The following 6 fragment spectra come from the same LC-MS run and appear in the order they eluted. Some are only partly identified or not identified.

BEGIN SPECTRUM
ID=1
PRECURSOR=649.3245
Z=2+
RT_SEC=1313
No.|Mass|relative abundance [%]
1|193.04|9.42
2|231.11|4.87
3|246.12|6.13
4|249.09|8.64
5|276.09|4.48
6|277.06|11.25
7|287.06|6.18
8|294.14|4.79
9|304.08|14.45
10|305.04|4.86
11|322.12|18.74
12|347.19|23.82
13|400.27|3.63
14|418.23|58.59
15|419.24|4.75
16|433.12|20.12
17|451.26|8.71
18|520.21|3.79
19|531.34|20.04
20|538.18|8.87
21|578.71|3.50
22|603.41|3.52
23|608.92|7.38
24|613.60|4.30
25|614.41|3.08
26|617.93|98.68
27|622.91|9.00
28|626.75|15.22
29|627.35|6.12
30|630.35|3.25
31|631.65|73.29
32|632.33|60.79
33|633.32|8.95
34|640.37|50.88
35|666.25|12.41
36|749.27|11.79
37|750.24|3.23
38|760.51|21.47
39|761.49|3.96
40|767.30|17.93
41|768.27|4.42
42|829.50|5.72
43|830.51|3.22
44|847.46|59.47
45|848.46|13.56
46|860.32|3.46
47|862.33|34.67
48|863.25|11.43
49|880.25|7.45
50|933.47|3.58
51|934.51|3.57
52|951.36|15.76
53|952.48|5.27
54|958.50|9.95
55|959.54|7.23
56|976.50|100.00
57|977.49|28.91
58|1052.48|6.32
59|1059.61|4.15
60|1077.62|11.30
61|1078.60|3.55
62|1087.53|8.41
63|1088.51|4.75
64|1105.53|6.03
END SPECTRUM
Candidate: (cam)-YTESQTIATAR
Assignment confidence: 80%
Peak assignments: 193.04 is a1 | 246.12 is y2 | 294.14 is a2 | 304.08 is b2-H2O | 322.12 is b2 | 347.19 is y3 | 400.27 is y4-H2O | 418.23 is y4 | 419.24 is y4 13C | 433.12 is b3-H2O | 451.26 is b3 | 520.21 is b4-H2O | 531.34 is y5 | 538.18 is b4 | 632.33 is y6 | 633.32 is y6 13C | 640.37 is precursor-H2O++ | 666.25 is b5 | 749.27 is b6-H2O | 760.51 is y7 | 761.49 is y7 13C | 767.30 is b6 | 768.27 is b6 13C | 829.50 is y8-H2O | 847.46 is y8 | 848.46 is y8 13C | 862.33 is b7-H2O | 863.25 is b7-H2O 13C | 880.25 is b7 | 933.47 is b8-H2O | 951.36 is b8 | 952.48 is b8 13C | 958.50 is y9-H2O | 976.50 is y9 | 977.49 is y9 13C | 1052.48 is b9 | 1059.61 is y10-H2O | 1077.62 is y10 | 1078.60 is y10 13C | 1105.53 is b10-H2O

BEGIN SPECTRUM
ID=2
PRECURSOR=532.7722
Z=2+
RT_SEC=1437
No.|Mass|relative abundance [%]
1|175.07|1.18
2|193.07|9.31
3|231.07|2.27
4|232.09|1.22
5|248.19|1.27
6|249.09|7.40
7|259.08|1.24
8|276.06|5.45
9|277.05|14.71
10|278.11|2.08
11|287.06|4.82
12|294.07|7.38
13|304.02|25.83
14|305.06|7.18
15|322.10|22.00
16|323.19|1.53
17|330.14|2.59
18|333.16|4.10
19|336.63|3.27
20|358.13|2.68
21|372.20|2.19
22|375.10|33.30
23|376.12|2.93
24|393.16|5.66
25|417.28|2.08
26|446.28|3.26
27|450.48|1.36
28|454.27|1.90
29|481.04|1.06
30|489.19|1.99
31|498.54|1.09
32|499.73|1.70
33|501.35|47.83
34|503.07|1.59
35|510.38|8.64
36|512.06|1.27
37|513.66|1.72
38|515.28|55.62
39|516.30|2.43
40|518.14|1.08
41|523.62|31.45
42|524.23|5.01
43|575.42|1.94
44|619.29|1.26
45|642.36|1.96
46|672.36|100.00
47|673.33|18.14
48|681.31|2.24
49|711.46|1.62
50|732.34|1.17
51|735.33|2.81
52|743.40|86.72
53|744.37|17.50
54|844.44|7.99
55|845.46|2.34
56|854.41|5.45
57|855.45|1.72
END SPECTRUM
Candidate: (cam)-YTAPEISAR
Assignment confidence: 80%
Peak assignments: 193.07 is a1 | 294.07 is a2 | 304.02 is b2-H2O | 322.10 is b2 | 333.16 is y3 | 336.63 is y6++ | 372.20 is y7++ | 375.10 is b3-H2O | 393.16 is b3 | 446.28 is y4 | 523.62 is precursor-H2O++ | 619.29 is b5 | 672.36 is y6 | 673.33 is y6 13C | 743.40 is y7 | 744.37 is y7 13C | 844.44 is y8 | 845.46 is y8 13C

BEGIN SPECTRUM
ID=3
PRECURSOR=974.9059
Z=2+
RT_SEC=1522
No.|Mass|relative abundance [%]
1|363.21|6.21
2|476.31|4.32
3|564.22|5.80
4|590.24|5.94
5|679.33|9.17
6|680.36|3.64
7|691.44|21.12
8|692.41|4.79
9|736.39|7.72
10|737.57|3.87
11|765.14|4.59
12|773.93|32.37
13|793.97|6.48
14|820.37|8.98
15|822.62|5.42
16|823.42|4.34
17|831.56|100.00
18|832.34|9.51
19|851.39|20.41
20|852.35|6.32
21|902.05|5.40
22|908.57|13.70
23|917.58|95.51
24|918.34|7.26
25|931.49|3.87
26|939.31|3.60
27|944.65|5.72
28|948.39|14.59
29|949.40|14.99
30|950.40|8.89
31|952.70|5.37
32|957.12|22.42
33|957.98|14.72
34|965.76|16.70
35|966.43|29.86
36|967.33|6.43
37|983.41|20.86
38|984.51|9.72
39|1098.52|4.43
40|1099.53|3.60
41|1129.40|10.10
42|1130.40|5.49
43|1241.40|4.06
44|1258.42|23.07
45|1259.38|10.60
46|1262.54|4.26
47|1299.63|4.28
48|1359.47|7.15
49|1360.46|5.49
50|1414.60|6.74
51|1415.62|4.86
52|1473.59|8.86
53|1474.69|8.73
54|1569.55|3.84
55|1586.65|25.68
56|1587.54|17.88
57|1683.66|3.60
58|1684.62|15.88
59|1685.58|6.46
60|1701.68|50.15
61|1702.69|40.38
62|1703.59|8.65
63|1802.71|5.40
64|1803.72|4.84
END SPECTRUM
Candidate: N(deam)GDDREYDYETNIDTK
Assignment confidence: 95%
Modifications: deamidation on N1
Theoretical neutral mass: 1947.7970 Da
Intensity explained: 78%
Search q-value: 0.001
Residues the ladder does not order: G2-D3, R5-Y7
Peak assignments: 363.21 is y3 | 476.31 is y4 | 590.24 is y5 | 691.44 is y6 | 692.41 is y6 13C | 773.93 is y12++ | 820.37 is y7 | 831.56 is y13++ | 851.39 is b7 | 852.35 is b7 13C | 908.57 is y15-H2O++ | 917.58 is y15++ | 948.39 is b8-H2O | 949.40 is b8-NH3 | 950.40 is b8-NH3 13C | 965.76 is precursor-H2O++ | 983.41 is y8 | 984.51 is y8 13C | 1098.52 is y9 | 1099.53 is y9 13C | 1129.40 is b9 | 1130.40 is b9 13C | 1241.40 is b10-NH3 | 1258.42 is b10 | 1259.38 is b10 13C | 1359.47 is b11 | 1360.46 is b11 13C | 1473.59 is b12 | 1474.69 is b12 13C | 1569.55 is b13-NH3 | 1586.65 is b13 | 1587.54 is b13 13C | 1683.66 is b14-H2O | 1684.62 is b14-NH3 | 1685.58 is b14-NH3 13C | 1701.68 is b14 | 1702.69 is b14 13C | 1802.71 is b15 | 1803.72 is b15 13C

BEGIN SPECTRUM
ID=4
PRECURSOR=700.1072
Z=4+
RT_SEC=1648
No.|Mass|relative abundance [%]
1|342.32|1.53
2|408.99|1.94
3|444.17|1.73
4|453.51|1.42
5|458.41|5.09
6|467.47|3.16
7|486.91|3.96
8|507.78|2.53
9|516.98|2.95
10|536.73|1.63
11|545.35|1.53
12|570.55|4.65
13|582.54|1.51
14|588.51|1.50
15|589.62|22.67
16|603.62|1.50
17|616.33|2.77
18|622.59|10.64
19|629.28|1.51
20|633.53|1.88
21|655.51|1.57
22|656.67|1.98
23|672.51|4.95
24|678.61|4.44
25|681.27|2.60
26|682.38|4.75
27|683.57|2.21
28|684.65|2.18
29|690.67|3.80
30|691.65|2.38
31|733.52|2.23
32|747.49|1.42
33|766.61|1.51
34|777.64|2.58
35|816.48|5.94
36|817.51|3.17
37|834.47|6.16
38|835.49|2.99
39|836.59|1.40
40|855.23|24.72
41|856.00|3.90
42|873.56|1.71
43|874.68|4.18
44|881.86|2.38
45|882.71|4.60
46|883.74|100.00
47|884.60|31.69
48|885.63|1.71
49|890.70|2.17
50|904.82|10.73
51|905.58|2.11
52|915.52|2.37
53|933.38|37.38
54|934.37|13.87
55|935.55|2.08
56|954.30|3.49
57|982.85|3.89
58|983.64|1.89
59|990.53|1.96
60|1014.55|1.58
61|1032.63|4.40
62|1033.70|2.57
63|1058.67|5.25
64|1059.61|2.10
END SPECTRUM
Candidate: no confident match

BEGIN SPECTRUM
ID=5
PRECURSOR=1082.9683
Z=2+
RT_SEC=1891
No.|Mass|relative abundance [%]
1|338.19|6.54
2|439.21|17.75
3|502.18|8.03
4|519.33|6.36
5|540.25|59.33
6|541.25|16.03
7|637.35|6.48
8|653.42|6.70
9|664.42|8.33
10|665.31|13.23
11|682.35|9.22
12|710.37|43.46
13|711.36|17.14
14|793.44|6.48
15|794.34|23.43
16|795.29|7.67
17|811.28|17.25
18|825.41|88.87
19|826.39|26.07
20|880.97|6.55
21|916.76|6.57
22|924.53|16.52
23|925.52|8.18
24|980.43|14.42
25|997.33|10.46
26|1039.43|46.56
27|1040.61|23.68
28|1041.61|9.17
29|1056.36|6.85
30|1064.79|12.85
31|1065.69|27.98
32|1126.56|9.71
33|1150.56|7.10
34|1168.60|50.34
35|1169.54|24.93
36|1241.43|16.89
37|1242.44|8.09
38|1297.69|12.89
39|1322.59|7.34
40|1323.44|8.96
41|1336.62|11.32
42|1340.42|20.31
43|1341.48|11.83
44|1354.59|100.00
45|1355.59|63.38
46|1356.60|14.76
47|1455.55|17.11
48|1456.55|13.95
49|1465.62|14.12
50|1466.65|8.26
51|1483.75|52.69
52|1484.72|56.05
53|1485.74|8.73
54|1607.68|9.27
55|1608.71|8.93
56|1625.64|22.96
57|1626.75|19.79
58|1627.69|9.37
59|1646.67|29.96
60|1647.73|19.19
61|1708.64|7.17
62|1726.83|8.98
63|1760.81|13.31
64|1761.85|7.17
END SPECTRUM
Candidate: AFDANYEGEEDVN(deam)GLTTYR
Assignment confidence: 99%
Modifications: deamidation on N13
Theoretical neutral mass: 2163.9233 Da
Intensity explained: 91%
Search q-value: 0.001
Residues the ladder does not order: A1-D3, Y18-R19
Peak assignments: 338.19 is y2 | 439.21 is y3 | 502.18 is b5-NH3 | 519.33 is b5 | 540.25 is y4 | 541.25 is y4 13C | 653.42 is y5 | 665.31 is b6-NH3 | 682.35 is b6 | 710.37 is y6 | 711.36 is y6 13C | 793.44 is b7-H2O | 794.34 is b7-NH3 | 795.29 is b7-NH3 13C | 811.28 is b7 | 825.41 is y7 | 826.39 is y7 13C | 880.97 is y15++ | 916.76 is y16++ | 924.53 is y8 | 925.52 is y8 13C | 980.43 is b9-NH3 | 997.33 is b9 | 1039.43 is y9 | 1040.61 is y9 13C | 1126.56 is b10 | 1150.56 is y10-H2O | 1168.60 is y10 | 1169.54 is y10 13C | 1241.43 is b11 | 1242.44 is b11 13C | 1297.69 is y11 | 1322.59 is b12-H2O | 1323.44 is b12-NH3 | 1336.62 is y12-H2O | 1340.42 is b12 | 1341.48 is b12 13C | 1354.59 is y12 | 1355.59 is y12 13C | 1455.55 is b13 | 1456.55 is b13 13C | 1465.62 is y13-H2O | 1483.75 is y13 | 1484.72 is y13 13C | 1607.68 is b15-H2O | 1608.71 is b15-H2O 13C | 1625.64 is b15 | 1626.75 is b15 13C | 1646.67 is y14 | 1647.73 is y14 13C | 1708.64 is b16-H2O | 1726.83 is b16 | 1760.81 is y15 | 1761.85 is y15 13C

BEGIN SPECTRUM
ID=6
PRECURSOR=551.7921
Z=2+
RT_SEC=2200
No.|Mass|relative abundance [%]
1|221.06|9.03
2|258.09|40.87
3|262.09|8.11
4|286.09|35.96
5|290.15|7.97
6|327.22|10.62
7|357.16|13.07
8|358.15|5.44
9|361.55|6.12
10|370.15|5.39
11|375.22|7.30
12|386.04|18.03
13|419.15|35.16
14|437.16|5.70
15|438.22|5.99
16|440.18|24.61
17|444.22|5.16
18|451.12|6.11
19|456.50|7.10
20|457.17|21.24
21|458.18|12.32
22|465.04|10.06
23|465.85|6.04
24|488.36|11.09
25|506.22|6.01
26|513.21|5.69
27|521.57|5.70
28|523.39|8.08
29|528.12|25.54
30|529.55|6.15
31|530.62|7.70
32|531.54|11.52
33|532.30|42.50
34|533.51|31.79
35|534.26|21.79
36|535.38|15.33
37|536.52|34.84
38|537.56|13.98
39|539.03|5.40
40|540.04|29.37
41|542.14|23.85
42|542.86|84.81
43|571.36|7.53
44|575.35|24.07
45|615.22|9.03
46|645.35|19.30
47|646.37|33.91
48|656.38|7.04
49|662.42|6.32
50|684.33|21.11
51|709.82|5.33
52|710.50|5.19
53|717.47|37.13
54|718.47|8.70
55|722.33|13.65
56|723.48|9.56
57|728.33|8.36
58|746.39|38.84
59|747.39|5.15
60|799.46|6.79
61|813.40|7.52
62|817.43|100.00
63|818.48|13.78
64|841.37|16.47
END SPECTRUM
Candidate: (cam)-DLATLLEDR
Assignment confidence: 75%
Other contenders: D(cam)LATLLEDR, 15%
Localization is not certain.
Peak assignments (first sequence): 258.09 is a2 | 286.09 is b2 | 290.15 is y2 | 357.16 is b3 | 419.15 is y3 | 440.18 is b4-H2O | 532.30 is y4 | 542.86 is precursor-H2O++ | 571.36 is b5 | 645.35 is y5 | 656.38 is a6 | 684.33 is b6 | 728.33 is y6-H2O | 746.39 is y6 | 747.39 is y6 13C | 799.46 is y7-H2O | 813.40 is b7 | 817.43 is y7 | 818.48 is y7 13C

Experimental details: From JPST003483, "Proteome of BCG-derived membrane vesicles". The sample comes from Mycobacterium tuberculosis variant bovis BCG. The proteomes of membrane vesicles (extracellular vesicles) from Mycobacterium bovis BCG were compared between two culture conditions: static culture in Sauton's medium, used for vaccine production, and planktonic culture in Mueller-Hinton II broth. Two samples came from each condition. Sample details: strain: BCG; material: membrane vesicles; extract: SDS-PAGE in-gel tryptic digest. Digestion enzyme: trypsin. Analysis was carried out on LTQ Orbitrap Velos Pro. Expect fragment mass errors of up to 0.5 m/z.